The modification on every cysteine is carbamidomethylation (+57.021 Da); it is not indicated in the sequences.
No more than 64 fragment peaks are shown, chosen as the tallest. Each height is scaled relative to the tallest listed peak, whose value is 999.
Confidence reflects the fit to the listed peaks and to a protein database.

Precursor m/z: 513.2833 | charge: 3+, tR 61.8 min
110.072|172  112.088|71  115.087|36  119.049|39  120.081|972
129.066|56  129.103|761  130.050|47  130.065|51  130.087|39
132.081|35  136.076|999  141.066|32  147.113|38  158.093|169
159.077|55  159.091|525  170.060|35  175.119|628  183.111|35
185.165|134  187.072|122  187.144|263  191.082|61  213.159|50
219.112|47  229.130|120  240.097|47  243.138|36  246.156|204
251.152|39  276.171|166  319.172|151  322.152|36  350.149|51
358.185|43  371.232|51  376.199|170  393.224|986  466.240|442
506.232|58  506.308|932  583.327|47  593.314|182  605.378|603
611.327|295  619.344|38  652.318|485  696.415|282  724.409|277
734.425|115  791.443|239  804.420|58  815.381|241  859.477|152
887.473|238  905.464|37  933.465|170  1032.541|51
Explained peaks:
Imm-R-NH3 112.088
Imm-F 120.081
y1-NH3+ 158.093
int. GE-CO 159.077
y1+ 175.119
int. VI-CO 185.165
int. GE 187.072
int. VI 213.159
int. FA 219.112
y2-NH3+ 229.130
y2+ 246.156
b2+ 276.171
y3-NH3+ 376.199
y3+ 393.224
y4+ 506.308
y5+ 605.378
b5+ 619.344
y6+ 734.425
y7+ 791.443
b7+ 804.420
b8+ 933.465
b9+ 1032.541
ID: FKLTEQGEVIFAR
Certainty: secure, 99%
Lower-ranked matches: none
Molecular formula: C71H112N18O20
Monoisotopic mass: 1536.8300 Da
Precursor mass error: -1.3 ppm
Explained intensity: 49%
Bond coverage: 9 of 12
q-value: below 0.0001
Neutral mass: 1536.828 Da
Probable co-eluting peptide: RVPGGGSLYWFSGR (3+), giving y3+ 319.172, y4+ 466.240, b7+ 611.327, y5+ 652.318, b8+ 724.409, y6+ 815.381, b9+ 887.473

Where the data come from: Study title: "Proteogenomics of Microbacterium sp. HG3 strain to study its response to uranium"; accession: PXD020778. organism=Microbacterium sp. Sample details: strain: HG3. Protein cleavage by trypsin. Recorded on Q Exactive HF.